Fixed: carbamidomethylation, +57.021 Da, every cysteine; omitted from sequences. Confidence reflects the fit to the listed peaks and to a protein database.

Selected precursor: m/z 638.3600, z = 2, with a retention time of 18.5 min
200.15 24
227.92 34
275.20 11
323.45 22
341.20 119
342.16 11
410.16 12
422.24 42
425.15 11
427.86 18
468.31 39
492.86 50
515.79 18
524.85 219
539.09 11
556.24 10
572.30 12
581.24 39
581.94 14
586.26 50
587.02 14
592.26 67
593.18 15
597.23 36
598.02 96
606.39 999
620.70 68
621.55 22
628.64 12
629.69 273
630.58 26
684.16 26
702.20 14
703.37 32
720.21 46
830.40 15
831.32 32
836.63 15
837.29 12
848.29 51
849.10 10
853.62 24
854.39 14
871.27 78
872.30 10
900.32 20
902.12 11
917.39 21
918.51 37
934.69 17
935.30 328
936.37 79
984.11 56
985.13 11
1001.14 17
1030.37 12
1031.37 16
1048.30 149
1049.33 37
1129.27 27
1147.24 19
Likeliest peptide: NLLSQQGIM(ox)KK
P(correct): 0.99
Runners-up: none
Modifications: oxidation on M9
Precursor error: +3.0 ppm
Share of listed intensity explained: 39%
Protein: Small ribosomal subunit protein bS16 (rpsP, A0A2T5IAE5)
Residues: 72-82
Organism: Trichococcus patagoniensis
Annotated peaks: a2 (200.15); b2 (227.92); b3 (341.20); y3 (422.24); y8^2 (468.31); y9^2 (524.85); y10^2 (581.24); y5 (592.26); y5 13C (593.18); b6 (684.16); y6 (720.21); y7-NH3 (831.32); y7 (848.29); y7 13C (849.10); y8-H2O (917.39); y8 (935.30); y8 13C (936.37); y9 (1048.30); y9 13C (1049.33); b10 (1129.27)

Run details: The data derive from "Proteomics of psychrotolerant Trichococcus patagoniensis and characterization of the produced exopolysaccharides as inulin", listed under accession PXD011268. Derived from Trichococcus patagoniensis. The sample: strain: DSM 18806T; material: cells; treatment: growth at 30 °C; extract: French press lysate, in-gel tryptic digest; fraction: gel slice d. Digest: trypsin. Acquired on LTQ Orbitrap with CID. Fragments were measured at unit resolution, so match them within 0.5 m/z.